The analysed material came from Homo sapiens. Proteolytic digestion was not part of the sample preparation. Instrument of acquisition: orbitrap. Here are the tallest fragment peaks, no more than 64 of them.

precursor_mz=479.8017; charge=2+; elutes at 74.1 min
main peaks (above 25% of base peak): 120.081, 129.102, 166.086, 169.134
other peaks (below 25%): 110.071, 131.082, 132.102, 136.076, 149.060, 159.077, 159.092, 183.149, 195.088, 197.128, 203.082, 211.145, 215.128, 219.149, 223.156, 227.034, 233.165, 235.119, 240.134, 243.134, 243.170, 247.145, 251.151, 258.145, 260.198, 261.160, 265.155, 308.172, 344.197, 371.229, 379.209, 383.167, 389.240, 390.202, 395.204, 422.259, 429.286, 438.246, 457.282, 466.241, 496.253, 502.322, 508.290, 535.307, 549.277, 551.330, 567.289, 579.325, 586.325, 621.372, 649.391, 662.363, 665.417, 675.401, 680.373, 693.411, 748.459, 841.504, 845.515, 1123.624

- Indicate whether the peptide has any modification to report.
  Negative.

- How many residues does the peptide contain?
  It contains 8 residues.

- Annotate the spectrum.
  120.081 (immonium F), 344.197 (int PVF), 649.391 (y5), 260.198 (y2), 845.515 (y7), 390.202 (int FLE), 132.102 (y1), 183.149 (a2), 211.145 (b2), 748.459 (y6), 502.322 (y4), 586.325 (int PVFLE), 429.286 (a4), 389.240 (y3), 371.229 (y3-18), 457.282 (b4), 243.170 (y2-17)

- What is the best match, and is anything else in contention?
  IPVFLEKL
Conf.: firm
Alternatives: n/a

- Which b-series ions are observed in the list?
  b2 and b4.

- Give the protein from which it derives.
  E3 ubiquitin-protein ligase TRIP12 (TRIP12, Q14669), residues 523 to 530.